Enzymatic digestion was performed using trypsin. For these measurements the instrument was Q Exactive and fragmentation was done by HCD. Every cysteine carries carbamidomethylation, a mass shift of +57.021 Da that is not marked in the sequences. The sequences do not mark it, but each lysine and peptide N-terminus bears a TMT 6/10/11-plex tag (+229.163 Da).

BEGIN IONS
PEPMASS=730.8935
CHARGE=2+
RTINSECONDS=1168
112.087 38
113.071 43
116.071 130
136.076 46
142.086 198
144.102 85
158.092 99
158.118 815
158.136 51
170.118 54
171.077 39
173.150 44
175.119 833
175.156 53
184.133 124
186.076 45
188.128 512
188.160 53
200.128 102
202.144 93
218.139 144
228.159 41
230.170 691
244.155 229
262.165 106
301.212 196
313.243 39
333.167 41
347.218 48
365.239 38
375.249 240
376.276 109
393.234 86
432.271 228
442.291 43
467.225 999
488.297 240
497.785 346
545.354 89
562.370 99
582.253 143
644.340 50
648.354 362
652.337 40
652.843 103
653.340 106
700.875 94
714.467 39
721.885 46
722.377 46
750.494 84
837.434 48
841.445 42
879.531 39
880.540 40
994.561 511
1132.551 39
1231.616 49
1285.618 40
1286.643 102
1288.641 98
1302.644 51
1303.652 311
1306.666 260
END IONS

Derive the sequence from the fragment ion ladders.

The precursor m/z of 730.8935 at charge 2+ translates to a neutral mass of 1459.772 Da.

y ions read from the C-terminal end; the starting point is water plus a proton (19.018):
y1 175.119: +156.101 = R
y3 467.225: +292.106 = maybe E + Y; order not shown
y4 582.253: +115.028 = D
Last y -> MH+ (whole peptide): 878.53 = residues not identified by this step

b series, N-terminal residue first, counted from a proton (1.007):
b1 393.234: +392.227 = Y with the terminal +229.16
b2 750.494: +357.260 = K(+229.16)
b3 879.531: +129.037 = E
b4 994.561: +115.030 = D
End of the b ladder to MH+ - H2O: 448.21 = residues not identified by this step

Together the steps give YKED[292.106]R, with each open stretch written as its mass.

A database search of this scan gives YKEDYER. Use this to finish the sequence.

292.106 Da is YE, whose residues add up to 292.106.
Its calculated mass is 1459.771 Da, and the precursor gives 1459.772.

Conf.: fairly confident
Labelled peaks: 175.119 (y1), 467.225 (y3), 582.253 (y4), 393.234 (b1), 750.494 (b2), 879.531 (b3), 994.561 (b4), 497.785 (b4^2), 158.092 (y1-17), 365.239 (a1), 721.885 (p-18^2), 722.377 (p-17^2), 112.087 (imm(R-17)), 136.076 (imm(Y)), 230.170 (cleaved tag), 880.540 (b3 M+1)